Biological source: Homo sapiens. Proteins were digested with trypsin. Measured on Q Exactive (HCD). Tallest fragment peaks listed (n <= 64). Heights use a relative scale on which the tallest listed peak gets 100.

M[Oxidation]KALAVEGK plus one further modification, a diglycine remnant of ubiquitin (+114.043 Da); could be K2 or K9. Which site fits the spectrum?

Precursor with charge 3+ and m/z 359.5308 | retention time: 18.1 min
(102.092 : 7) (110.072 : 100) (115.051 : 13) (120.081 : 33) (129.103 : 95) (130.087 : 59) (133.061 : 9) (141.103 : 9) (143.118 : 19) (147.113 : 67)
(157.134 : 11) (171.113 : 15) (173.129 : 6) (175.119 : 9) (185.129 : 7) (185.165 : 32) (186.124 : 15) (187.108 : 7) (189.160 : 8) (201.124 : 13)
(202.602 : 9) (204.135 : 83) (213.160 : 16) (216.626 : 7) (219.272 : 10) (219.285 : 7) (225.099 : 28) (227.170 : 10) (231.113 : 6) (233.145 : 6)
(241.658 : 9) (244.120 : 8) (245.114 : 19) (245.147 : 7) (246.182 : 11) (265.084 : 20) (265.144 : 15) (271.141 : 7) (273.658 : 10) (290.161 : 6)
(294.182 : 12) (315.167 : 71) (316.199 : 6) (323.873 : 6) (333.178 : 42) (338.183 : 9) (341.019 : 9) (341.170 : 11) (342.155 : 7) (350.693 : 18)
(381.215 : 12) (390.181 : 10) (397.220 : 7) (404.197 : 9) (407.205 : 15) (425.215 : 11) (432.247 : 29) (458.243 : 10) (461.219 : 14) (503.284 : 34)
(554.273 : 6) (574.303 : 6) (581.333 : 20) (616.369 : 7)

The modification is on K2: M[Oxidation]K[GG]ALAVEGK. Placement on K2 fits y1 at 147.113, y2 at 204.135 and y3 at 333.178; placement on K9 does not.

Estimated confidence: 99%
Interpreted peaks: 129.103 y1-H2O; 130.087 y1-NH3; 147.113 y1; 186.124 y2-H2O; 187.108 y2-NH3; 204.135 y2; 216.626 y4(2+); 231.113 b3(2+); 315.167 y3-H2O; 333.178 y3; 390.181 b2; 397.220 b3-CH4SO; 432.247 y4; 461.219 b3; 503.284 y5; 574.303 b4; 616.369 y6